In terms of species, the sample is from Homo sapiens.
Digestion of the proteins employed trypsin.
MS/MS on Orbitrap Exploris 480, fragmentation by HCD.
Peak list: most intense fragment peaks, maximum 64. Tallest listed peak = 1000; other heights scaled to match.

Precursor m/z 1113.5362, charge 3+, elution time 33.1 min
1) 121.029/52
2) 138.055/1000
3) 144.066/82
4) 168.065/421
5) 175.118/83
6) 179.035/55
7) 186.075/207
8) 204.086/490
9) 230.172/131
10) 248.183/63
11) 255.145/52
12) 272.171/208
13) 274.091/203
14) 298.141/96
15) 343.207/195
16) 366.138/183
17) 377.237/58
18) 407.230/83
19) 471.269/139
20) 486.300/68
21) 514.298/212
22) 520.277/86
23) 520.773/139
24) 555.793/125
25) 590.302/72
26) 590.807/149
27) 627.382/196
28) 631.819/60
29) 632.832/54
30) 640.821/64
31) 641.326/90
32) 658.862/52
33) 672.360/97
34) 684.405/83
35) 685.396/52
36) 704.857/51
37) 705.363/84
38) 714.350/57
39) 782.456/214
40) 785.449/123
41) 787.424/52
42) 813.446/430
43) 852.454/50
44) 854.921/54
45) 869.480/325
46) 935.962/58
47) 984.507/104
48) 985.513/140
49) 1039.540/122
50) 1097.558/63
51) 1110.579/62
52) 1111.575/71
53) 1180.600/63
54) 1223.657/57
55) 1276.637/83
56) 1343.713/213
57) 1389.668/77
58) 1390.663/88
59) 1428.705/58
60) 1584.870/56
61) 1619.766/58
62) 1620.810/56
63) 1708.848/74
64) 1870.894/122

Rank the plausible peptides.
1. [+229.1629]-FHLGEPEASTQFM[+15.9949]TQNYQDSPTLQAPR (secure)

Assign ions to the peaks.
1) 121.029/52 ?
2) 138.055/1000 ?
3) 144.066/82 ?
4) 168.065/421 ?
5) 175.118/83 y1
6) 179.035/55 ?
7) 186.075/207 ?
8) 204.086/490 ?
9) 230.172/131 intact tag
10) 248.183/63 ?
11) 255.145/52 y2-NH3
12) 272.171/208 y2
13) 274.091/203 ?
14) 298.141/96 internal PEA
15) 343.207/195 y3
16) 366.138/183 ?
17) 377.237/58 b1
18) 407.230/83 b5^2+
19) 471.269/139 y4
20) 486.300/68 a2
21) 514.298/212 b2
22) 520.277/86 b7^2+
23) 520.773/139 ?
24) 555.793/125 b8^2+
25) 590.302/72 b9-H2O^2+
26) 590.807/149 ?
27) 627.382/196 b3
28) 631.819/60 ?
29) 632.832/54 ?
30) 640.821/64 b10-H2O^2+
31) 641.326/90 b10-H2O^2+ isotope
32) 658.862/52 ?
33) 672.360/97 ?
34) 684.405/83 b4
35) 685.396/52 y6
36) 704.857/51 b11-H2O^2+
37) 705.363/84 b11-NH3^2+
38) 714.350/57 ?
39) 782.456/214 y7
40) 785.449/123 a5
41) 787.424/52 ?
42) 813.446/430 b5
43) 852.454/50 y8-NH3
44) 854.921/54 ?
45) 869.480/325 y8
46) 935.962/58 ?
47) 984.507/104 y9
48) 985.513/140 ?
49) 1039.540/122 b7
50) 1097.558/63 ?
51) 1110.579/62 b8
52) 1111.575/71 b8 isotope
53) 1180.600/63 ?
54) 1223.657/57 ?
55) 1276.637/83 ?
56) 1343.713/213 ?
57) 1389.668/77 y12
58) 1390.663/88 y12 isotope
59) 1428.705/58 ?
60) 1584.870/56 ?
61) 1619.766/58 ?
62) 1620.810/56 ?
63) 1708.848/74 ?
64) 1870.894/122 ?

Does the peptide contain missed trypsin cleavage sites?
No missed sites.

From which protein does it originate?
Phosphatidylethanolamine-binding protein 4 (PEBP4, Q96S96), residues 184 to 210.

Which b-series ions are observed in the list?
b1, b2, b3, b4, b5, b7 and b8.

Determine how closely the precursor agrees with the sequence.
The theoretical value, m/z 1113.5365, yields a relative error of -0.3 ppm.